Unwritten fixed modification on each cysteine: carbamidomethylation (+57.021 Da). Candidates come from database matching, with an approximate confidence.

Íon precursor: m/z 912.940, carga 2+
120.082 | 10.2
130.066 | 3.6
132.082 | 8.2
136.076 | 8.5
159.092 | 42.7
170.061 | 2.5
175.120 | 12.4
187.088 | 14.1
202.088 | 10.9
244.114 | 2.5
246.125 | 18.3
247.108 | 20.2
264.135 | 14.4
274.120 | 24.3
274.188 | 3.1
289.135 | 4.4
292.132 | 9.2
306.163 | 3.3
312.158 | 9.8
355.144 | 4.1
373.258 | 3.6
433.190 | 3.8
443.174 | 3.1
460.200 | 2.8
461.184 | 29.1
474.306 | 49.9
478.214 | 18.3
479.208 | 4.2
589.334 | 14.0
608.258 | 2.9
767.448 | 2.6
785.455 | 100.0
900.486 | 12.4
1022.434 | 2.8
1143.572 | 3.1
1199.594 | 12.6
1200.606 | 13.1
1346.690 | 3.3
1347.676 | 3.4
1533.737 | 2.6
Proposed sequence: QYWFGNQ(+0.98)DPVDTVVR - low, 50% / QYWFGN(+0.98)QDPVDTVVR - low, 40%
Protein: Zinc finger FYVE domain-containing protein 1 (ZFYVE1, Q9HBF4)
Measured neutral mass: 1823.865 Da
Peak annotations, assuming the first: 175.120 [y1 +R], 274.188 [y2 +V], 373.258 [y3 +V], 474.306 [y4 +T], 589.334 [y5 +D], 785.455 [y7 +PV], 900.486 [y8 +D], 1143.572 [y10 +NQ(+0.98)], 1200.606 [y11 +G], 1347.676 [y12 +F], 1533.737 [y13 +W], 292.132 [b2 +QY], 478.214 [b3 +W], 767.448 [y7-H2O], 274.120 [b2-H2O], 460.200 [b3-H2O], 461.184 [b3-NH3], 608.258 [b4-NH3], 264.135 [a2], 312.158 [int DPV], 120.082 [immonium F], 136.076 [immonium Y], 159.092 [immonium W]

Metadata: Sample: Homo sapiens. Protease: trypsin. Which fragmentation method? HCD.